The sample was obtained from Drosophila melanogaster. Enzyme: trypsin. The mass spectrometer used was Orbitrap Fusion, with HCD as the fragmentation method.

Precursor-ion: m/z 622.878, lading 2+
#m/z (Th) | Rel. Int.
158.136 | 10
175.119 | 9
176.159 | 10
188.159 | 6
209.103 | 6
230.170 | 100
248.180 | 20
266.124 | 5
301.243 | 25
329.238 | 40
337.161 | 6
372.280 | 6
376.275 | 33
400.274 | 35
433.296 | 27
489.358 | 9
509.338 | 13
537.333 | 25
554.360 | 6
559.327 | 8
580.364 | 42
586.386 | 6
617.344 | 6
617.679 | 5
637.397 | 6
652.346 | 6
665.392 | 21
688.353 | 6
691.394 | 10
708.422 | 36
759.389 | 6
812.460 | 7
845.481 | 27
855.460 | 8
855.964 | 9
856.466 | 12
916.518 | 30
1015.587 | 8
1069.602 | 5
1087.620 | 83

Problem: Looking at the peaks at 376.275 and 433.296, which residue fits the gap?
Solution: Measured gap 57.021 versus residue mass 57.021: a match to glycine (G).

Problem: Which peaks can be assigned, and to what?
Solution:
376.275 y1
433.296 y2
580.364 y3
708.422 y4
845.481 y5
916.518 y6
329.238 b1
400.274 b2
537.333 b3
665.392 b4
812.460 b5
691.394 y4-17
301.243 a1
372.280 a2
509.338 a3
637.397 a4
209.103 internal AH
266.124 internal HQ
337.161 internal AHQ
230.170 tag ion

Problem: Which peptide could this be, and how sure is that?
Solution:
1) (tmt)-VAHQFGK(tmt) - 99%

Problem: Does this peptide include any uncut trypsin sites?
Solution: Count: 0.

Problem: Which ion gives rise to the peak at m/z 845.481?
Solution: The identity of the m/z 845.481 peak is y5: the last 5 residues (HQFGK), charge 1+.

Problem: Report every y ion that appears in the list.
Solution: y1, y2, y3, y4, y5 and y6.

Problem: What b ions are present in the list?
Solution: b1, b2, b3, b4 and b5.